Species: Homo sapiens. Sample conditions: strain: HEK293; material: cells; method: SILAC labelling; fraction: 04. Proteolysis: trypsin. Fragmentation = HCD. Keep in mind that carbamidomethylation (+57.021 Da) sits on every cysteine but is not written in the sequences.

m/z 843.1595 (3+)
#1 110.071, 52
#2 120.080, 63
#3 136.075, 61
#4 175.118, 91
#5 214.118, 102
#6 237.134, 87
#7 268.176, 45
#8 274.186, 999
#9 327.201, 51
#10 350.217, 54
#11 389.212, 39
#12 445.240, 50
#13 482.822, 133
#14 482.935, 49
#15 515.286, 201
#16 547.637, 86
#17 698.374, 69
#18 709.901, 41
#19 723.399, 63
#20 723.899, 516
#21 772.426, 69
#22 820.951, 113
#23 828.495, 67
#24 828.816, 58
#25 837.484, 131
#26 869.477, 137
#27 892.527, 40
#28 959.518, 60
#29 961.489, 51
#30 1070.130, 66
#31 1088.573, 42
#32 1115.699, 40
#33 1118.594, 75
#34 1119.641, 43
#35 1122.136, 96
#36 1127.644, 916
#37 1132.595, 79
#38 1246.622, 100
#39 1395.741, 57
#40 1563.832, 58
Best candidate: KRVLLPTRPAPPTVEQILEDVR
Chance of being right: 0.90
Molecular formula: C113H195N33O32
Calculated mass: 2526.4646 Da
Precursor mass error: -3.1 ppm
Cleavages seen: 9 of 21
Species: Homo sapiens
Neutral mass: 2526.457 Da
Residues the ladder does not order: K1-R2, V3-L5, P6-R8, P9-A10, P11-E15, I17-E19
Ions assigned: 175.118 y1 | 274.186 y2 | 389.212 y3 | 1395.741 y12 | 698.374 y12++ | 1563.832 y14 | 959.518 y17++ | 1122.136 y20++ | 482.822 b8++ | 828.495 b15++ | 892.527 b16++ | 1070.130 b19++ | 1127.644 b20++ | 268.176 b2-NH3 | 1115.699 b10-NH3 | 837.484 p-NH3+++